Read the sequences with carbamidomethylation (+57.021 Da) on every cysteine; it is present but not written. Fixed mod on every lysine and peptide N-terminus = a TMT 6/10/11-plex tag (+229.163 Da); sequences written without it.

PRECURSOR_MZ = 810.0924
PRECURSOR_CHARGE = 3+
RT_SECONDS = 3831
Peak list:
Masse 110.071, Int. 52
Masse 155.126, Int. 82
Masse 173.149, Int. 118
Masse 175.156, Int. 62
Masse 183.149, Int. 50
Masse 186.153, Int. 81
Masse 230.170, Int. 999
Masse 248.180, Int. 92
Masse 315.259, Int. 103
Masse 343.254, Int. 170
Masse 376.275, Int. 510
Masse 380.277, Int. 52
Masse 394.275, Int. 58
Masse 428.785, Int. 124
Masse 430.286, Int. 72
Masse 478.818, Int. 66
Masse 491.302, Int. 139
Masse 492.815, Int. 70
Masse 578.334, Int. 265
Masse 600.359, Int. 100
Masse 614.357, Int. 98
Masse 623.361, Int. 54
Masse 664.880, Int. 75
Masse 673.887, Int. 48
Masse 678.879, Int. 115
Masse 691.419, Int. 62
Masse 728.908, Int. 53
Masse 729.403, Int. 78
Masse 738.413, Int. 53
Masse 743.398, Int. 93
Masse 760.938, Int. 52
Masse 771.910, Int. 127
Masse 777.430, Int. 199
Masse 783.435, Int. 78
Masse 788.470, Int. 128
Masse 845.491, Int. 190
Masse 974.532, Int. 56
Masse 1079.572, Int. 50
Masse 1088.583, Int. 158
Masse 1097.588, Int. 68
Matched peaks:
230.170: whole tag
315.259: a1+
343.254: b1+
376.275: y1+
394.275: b3++
428.785: b4-H3PO4++
430.286: b2+
491.302: y2+
492.815: b5-H3PO4++
578.334: y3+
614.357: b8-H3PO4++
678.879: b9-H3PO4++
691.419: y4+
743.398: b10-H3PO4++
771.910: b11-H3PO4++
777.430: parent-H3PO4+++
788.470: y5+
845.491: y6+
974.532: y7+
Candidate sequences:
- LSKS(+79.97)QGGEEEGPLSDK (prob. 0.99)
PTMs: phosphorylation on S4
Share of listed intensity explained: 70%
Cleavages seen: 10 of 15
Observed mass: 2427.255 Da

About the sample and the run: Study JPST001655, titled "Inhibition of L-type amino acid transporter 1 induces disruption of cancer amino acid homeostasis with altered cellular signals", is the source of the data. The sample was prepared from Homo sapiens. Sample details: material: biliary tract cancer cells; strain: KKU-100; time: 15 min; extract: Fe(III)-IMAC phosphopeptide enrichment. Digest: trypsin. Measured on Q Exactive.